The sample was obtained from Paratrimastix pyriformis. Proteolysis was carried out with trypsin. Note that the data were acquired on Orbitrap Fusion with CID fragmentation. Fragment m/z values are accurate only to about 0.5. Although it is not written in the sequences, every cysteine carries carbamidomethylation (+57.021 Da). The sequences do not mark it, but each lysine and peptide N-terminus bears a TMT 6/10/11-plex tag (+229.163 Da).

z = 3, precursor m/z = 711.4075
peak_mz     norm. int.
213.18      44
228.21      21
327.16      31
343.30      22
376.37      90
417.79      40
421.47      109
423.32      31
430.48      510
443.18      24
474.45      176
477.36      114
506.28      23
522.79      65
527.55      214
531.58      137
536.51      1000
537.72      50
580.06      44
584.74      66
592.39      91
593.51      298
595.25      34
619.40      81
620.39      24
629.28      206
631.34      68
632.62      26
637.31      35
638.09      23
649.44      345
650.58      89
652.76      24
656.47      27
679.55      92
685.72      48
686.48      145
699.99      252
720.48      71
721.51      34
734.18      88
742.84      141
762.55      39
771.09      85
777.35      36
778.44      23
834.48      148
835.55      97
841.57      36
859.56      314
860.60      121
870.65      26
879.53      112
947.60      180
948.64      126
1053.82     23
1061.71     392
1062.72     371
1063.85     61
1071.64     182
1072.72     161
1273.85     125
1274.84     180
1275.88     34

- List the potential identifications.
  IYLTGGLNPDPLGDTK
Confidence: 0.99

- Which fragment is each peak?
  376.37 = y1, 477.36 = y2, 592.39 = y3, 649.44 = y4, 762.55 = y5, 859.56 = y6, 430.48 = y6++, 1071.64 = y8, 536.51 = y8++, 593.51 = y9++, 343.30 = b1, 506.28 = b2, 619.40 = b3, 720.48 = b4, 834.48 = b6, 947.60 = b7, 474.45 = b7++, 1061.71 = b8, 531.58 = b8++, 580.06 = b9++, 1273.85 = b10, 637.31 = b10++, 742.84 = b12++, 771.09 = b13++, 631.34 = y4-H2O, 841.57 = y6-H2O, 527.55 = y8-H2O++, 620.39 = b3 13C, 650.58 = y4 13C, 721.51 = b4 13C, 835.55 = b6 13C, 860.60 = y6 13C, 948.64 = b7 13C

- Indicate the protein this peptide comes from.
  EGF-like domain-containing protein (PAPYR_3541, A0ABQ8ULU9), residues 96 to 111.

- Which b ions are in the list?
  b1, b2, b3, b4, b6, b7, b8, b9, b10, b12 and b13.

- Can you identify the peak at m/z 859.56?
  m/z 859.56 is labelled y6, which refers to the last 6 residues (PLGDTK), charge 1+.

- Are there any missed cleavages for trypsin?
  No site was missed.